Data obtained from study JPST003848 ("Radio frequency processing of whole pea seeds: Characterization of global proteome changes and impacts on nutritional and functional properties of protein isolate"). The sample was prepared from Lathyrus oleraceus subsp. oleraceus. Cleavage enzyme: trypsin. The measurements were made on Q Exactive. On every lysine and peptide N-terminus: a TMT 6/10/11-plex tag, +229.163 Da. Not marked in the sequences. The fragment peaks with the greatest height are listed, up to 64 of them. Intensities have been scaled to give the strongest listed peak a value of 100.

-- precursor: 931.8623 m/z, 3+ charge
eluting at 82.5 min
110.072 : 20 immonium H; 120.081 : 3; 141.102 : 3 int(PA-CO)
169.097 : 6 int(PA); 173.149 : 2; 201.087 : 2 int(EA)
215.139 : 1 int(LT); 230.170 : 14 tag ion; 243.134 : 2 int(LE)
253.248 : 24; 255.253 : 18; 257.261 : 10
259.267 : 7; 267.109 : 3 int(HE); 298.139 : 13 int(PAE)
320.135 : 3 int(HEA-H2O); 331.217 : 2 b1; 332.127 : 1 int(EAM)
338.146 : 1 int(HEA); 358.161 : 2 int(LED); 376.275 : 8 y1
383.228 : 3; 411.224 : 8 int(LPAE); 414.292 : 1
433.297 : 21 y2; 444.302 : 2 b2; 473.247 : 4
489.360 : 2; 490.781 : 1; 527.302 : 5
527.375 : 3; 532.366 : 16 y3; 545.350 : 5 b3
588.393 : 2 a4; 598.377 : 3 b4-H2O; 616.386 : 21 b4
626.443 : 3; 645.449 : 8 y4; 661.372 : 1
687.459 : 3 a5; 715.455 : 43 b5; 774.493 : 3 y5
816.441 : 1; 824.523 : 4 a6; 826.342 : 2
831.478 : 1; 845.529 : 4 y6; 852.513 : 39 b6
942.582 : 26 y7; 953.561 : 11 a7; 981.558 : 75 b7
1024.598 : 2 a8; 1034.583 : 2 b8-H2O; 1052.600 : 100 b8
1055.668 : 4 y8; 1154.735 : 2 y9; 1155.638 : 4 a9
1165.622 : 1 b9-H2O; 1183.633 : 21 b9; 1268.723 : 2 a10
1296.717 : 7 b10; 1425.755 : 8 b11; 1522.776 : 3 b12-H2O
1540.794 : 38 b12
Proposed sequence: TLTAVHEAMLEDVVLPAEIVGK (confidence 90%)
Molecular formula: C120[13C]8H215N27[15N]2O37S
Theoretical neutral mass: 2792.5763 Da
Mass error: -4.0 ppm
Cleavages seen: 21 of 21
Observed mass: 2792.565 Da